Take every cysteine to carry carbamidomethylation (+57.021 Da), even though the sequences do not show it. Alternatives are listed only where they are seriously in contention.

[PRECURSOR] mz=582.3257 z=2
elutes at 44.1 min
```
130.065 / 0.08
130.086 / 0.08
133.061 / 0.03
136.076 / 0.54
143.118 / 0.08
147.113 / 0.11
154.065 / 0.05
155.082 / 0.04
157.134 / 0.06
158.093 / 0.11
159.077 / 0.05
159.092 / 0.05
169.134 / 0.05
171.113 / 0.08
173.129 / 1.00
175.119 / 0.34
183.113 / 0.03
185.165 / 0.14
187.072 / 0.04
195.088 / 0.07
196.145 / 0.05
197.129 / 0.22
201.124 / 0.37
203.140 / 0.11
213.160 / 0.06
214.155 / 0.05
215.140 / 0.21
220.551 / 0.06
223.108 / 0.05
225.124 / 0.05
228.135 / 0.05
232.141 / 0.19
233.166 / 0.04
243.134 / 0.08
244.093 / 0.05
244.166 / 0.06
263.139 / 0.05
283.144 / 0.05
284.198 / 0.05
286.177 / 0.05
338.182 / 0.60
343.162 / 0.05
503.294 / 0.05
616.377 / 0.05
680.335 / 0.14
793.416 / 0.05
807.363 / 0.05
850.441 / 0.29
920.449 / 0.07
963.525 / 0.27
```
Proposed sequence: TVLGLVQDYR
Confidence: secure, 99%
Monoisotopic mass: 1162.6346 Da
Intensity explained: 66%
Backbone bonds with an ion: 6 of 9
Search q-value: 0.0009
Protein match: 2'-5'-oligoadenylate synthase 3 (OAS3, A0A3Q2HTX9)
Protein positions: 256-265
Order taken from the database: T1-V2, V6-D8
Ion assignments: 136.076 imm Y | 143.118 LG-CO internal | 158.093 y1-NH3 | 171.113 LG internal | 173.129 a2 | 175.119 y1 | 183.113 b2-H2O | 185.165 VL-CO internal | 201.124 b2 | 213.160 VL internal | 228.135 VQ internal | 244.093 QD internal | 284.198 LGL internal | 338.182 y2 | 343.162 VQD internal | 680.335 y5 | 793.416 y6 | 850.441 y7 | 963.525 y8

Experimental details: Derived from Equus caballus. Sample details: material: synovial fluid; health: healthy; collection: post mortem, abattoir; extract: ProteoMiner low-abundance protein enrichment, on-bead tryptic digest. The protein sample was treated with trypsin for digestion. Instrument of acquisition: Q Exactive.